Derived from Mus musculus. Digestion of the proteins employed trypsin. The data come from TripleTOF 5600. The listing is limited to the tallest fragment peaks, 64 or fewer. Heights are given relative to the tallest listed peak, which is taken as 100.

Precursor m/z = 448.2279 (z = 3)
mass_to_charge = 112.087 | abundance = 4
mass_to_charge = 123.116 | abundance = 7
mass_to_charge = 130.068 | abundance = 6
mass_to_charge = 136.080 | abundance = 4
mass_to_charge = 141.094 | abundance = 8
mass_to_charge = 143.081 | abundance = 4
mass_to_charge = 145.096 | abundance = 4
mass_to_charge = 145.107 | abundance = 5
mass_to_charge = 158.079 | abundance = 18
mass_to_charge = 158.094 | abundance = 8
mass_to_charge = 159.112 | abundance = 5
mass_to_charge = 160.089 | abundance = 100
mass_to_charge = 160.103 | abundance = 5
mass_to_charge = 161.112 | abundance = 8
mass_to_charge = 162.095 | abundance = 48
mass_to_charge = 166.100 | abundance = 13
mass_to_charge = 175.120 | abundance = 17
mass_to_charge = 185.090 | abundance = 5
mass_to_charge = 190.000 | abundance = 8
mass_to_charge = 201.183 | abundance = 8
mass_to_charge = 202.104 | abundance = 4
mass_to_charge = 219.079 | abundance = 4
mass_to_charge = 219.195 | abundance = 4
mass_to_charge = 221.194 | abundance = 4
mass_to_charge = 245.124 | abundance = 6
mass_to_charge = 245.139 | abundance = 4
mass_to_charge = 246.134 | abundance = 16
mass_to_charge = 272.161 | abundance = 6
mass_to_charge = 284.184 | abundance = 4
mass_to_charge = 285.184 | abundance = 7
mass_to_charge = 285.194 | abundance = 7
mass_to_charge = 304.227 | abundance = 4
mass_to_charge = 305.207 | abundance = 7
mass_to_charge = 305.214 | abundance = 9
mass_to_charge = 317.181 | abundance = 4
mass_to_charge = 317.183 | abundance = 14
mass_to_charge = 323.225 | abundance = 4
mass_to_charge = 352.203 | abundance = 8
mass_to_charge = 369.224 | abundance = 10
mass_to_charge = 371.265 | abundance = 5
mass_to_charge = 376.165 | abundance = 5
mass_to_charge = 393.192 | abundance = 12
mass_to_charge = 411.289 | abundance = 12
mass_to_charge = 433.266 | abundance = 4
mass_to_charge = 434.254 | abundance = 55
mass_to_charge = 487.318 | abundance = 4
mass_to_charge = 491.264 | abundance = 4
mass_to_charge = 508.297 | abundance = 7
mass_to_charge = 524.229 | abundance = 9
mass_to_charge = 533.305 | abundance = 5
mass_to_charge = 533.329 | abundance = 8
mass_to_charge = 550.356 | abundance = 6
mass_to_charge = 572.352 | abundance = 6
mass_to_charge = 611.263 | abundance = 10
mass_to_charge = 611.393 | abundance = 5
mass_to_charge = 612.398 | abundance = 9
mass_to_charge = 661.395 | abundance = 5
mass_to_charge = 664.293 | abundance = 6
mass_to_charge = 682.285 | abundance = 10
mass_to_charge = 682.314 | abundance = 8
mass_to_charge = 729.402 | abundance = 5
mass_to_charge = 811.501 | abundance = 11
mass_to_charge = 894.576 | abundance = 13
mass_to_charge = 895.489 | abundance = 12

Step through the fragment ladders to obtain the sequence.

Given a precursor m/z of 448.2279 and a charge of 3+, the neutral mass equals 1341.662 Da.

y-ion ladder, read starting at the C-terminus, from H2O plus a proton (19.018):
y1 175.120: +156.102 = R
y3 393.192: +218.072 = perhaps A + M(+15.99), or M + S (order unknown)
y4 524.229: +131.037 = M
y5 611.263: +87.034 = S
y6 682.314: +71.051 = A
Step from the final y ion to the whole peptide (MH+): 660.36 = residues not identified by this step

b ladder as read from the N-terminus, with a proton (1.007) as the base:
b1 434.254: +433.247 = E with the terminal +304.21
b2 533.329: +99.075 = V
b3 661.395: +128.066 = Q

Putting the steps together: (+304.21)-EVQASM[218.072]R. This is not a full sequence.

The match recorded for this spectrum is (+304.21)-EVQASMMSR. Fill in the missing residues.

The gap of 218.072 is MS, calculated 218.073.
Peptide mass: 1341.669 Da (calculated).

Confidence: 99%
Explained peaks: 434.254 [b1], 175.120 [y1], 393.192 [y3], 611.263 [y5], 305.214 [intact tag], 524.229 [y4], 533.329 [b2], 158.094 [y1-NH3], 682.314 [y6], 245.124 [y2-NH3], 664.293 [y6-H2O], 376.165 [y3-NH3], 661.395 [b3], 112.087 [imm. R-NH3]